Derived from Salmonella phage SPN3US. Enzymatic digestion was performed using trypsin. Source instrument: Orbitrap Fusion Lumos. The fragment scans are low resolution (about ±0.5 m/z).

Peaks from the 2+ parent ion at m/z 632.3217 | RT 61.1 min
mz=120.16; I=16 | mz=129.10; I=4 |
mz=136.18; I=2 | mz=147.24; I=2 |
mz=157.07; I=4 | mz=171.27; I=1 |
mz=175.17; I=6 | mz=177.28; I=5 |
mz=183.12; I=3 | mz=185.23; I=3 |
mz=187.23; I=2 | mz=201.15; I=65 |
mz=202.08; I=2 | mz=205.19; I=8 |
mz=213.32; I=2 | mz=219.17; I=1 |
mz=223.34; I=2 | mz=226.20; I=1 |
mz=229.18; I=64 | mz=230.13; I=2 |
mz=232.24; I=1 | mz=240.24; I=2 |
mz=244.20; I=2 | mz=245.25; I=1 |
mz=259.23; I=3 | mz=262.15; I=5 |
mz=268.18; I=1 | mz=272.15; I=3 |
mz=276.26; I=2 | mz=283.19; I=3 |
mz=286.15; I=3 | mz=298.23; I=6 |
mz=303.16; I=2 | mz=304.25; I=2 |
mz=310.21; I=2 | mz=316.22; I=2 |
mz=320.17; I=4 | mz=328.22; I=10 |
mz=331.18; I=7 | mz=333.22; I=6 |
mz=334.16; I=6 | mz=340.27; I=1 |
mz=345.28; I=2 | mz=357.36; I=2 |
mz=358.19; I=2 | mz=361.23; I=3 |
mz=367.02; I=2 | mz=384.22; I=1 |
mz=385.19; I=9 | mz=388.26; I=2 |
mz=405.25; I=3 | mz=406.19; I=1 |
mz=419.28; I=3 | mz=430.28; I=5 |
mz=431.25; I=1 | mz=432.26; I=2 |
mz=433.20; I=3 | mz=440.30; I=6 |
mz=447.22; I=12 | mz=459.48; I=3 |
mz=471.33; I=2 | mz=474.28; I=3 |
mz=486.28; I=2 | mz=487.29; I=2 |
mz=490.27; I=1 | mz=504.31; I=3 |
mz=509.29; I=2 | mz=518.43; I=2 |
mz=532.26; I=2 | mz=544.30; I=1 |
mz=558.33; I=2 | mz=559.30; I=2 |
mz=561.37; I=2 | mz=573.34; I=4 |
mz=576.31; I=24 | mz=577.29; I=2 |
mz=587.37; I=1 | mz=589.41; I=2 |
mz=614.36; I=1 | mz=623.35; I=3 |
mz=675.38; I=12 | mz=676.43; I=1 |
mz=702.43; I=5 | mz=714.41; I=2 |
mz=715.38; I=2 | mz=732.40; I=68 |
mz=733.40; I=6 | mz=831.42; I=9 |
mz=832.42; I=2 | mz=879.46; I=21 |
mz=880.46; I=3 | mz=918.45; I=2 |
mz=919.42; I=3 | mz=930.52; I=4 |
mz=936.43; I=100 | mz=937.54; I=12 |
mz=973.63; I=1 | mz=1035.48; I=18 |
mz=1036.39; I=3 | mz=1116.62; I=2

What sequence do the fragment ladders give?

The precursor at m/z 632.3217 with charge 2+ has a neutral mass of 1262.629 Da.

Series: y; read from: C-terminus; start: water plus a proton (19.018):
y1 175.17: +156.15 = R
y2 262.15: +86.98 = S
y3 333.22: +71.07 = A
y4 447.22: +114.00 = N
y5 576.31: +129.09 = E
y6 675.38: +99.07 = V
y7 732.40: +57.02 = G
y8 879.46: +147.06 = F
y9 936.43: +56.97 = G
y10 1035.48: +99.05 = V
Delta mass, final y ion to intact peptide (MH+): 228.16 = a gap consistent with D + L/I, or E + V, or M + P, or N + N

b fragments, read from the N-terminus, starting with one proton (1.007):
b2 229.18: +228.17 = a gap consistent with D + L/I, or E + V, or M + P, or N + N
b3 328.22: +99.04 = V
b4 385.19: +56.97 = G
b6 589.41: +204.22 = a gap consistent with F + G, or G + M(+15.99)

From these steps alone: [228.17]VGFGVENASR.

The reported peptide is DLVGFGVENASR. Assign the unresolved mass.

The gap of 228.17 is DL, calculated 228.111.
Whole peptide: calculated 1262.626 Da, measured 1262.629.

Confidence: 99%
Explained peaks:
- 120.16: imm. F
- 157.07: y(1)-H2O
- 175.17: y(1)
- 201.15: a(2)
- 229.18: b(2)
- 262.15: y(2)
- 328.22: b(3)
- 333.22: y(3)
- 385.19: b(4)
- 430.28: y(4)-NH3
- 431.25: y(4)-NH3 iso1
- 440.30: y(8)++
- 447.22: y(4)
- 504.31: a(5)
- 518.43: y(10)++
- 576.31: y(5)
- 577.29: y(5) iso1
- 589.41: b(6)
- 623.35: p-H2O++
- 675.38: y(6)
- 676.43: y(6) iso1
- 715.38: y(7)-NH3
- 732.40: y(7)
- 733.40: y(7) iso1
- 879.46: y(8)
- 880.46: y(8) iso1
- 918.45: y(9)-H2O
- 919.42: y(9)-NH3
- 936.43: y(9)
- 937.54: y(9) iso1
- 1035.48: y(10)
- 1036.39: y(10) iso1